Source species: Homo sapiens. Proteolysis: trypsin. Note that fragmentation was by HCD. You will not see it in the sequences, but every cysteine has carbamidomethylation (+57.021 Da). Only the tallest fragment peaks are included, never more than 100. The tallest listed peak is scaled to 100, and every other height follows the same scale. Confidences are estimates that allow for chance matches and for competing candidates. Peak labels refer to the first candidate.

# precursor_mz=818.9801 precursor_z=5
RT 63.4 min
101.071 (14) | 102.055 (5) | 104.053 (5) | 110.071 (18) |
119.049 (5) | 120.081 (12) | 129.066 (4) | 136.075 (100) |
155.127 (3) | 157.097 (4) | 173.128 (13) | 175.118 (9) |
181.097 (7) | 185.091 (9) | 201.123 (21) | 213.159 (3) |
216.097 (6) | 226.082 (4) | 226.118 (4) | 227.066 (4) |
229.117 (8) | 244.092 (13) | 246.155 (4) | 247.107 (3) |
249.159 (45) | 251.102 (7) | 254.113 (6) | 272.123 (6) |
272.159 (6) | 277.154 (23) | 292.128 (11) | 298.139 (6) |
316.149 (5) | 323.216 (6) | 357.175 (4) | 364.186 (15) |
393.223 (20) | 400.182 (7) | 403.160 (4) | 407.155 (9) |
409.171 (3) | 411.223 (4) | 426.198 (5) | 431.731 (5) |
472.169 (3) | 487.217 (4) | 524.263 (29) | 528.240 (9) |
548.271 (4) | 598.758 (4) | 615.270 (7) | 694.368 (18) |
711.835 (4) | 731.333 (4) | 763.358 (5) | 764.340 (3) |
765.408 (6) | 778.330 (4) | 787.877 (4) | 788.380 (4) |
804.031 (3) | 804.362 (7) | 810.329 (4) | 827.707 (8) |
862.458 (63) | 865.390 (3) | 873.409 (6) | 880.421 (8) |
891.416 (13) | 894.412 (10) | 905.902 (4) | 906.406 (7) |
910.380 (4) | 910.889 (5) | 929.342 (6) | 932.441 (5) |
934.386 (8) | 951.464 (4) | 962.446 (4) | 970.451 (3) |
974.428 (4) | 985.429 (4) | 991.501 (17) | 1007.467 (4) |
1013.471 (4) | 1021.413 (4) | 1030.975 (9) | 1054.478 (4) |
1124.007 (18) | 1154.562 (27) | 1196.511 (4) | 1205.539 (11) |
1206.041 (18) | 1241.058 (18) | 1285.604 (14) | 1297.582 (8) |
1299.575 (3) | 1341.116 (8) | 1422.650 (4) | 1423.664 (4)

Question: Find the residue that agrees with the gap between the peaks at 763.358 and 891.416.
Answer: Observed difference: 128.058. Matching residue: glutamine (Q). Residue mass: 128.059.

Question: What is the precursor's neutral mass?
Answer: Computed: 4089.864 Da. Method: (m/z − 1.00728) × 5.

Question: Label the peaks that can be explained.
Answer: 175.12 y1 | 246.16 y2 | 393.22 y3 | 524.26 y4 | 694.37 y6 | 765.41 y7 | 862.46 y8 | 431.73 y8 2+ | 991.50 y9 | 1154.56 y10 | 1285.60 y11 | 1422.65 y12 | 711.84 y12 2+ | 905.90 y15 2+ | 962.45 y16 2+ | 1030.98 y17 2+ | 1124.01 y19 2+ | 1205.54 y20 2+ | 804.03 y20 3+ | 1241.06 y21 2+ | 827.71 y21 3+ | 1341.12 y23 2+ | 894.41 y23 3+ | 970.45 y25 3+ | 277.15 b2 | 364.19 b3 | 548.27 b5 | 763.36 b7 | 891.42 b8 | 1054.48 b9 | 873.41 b8-H2O | 249.16 a2 | 129.07 int AG | 157.10 int SP-CO | 173.13 int IS-CO | 185.09 int SP | 201.12 int IS | 216.10 int SQ | 226.12 int PAG | 229.12 int DI | 244.09 int QD | 251.10 int YS | 254.11 int SPS-H2O | 272.12 int SPS | 272.16 int SIA | 292.13 int QY | 298.14 int EPA | 316.15 int DIS | 357.18 int QDI | 400.18 int PSSQ | 407.16 int YQD | 528.24 int PSSQQ | 101.07 imm. Q | 102.06 imm. E | 104.05 imm. M | 110.07 imm. H | 120.08 imm. F | 136.08 imm. Y | 804.36 y20 3+ isotope | 906.41 y15 2+ isotope | 1206.04 y20 2+ isotope | 1423.66 y12 isotope

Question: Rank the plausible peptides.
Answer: LYSPSSQQYQDISIAYGEHLMQEHMYEPAGLMFAR - 0.99

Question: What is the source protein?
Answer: Elongator complex protein 1 (ELP1, O95163), residues 977 to 1011.

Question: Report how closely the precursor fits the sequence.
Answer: The m/z calculates to 818.9813, so the error is -1.4 ppm.

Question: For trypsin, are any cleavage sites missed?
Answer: Count: 0.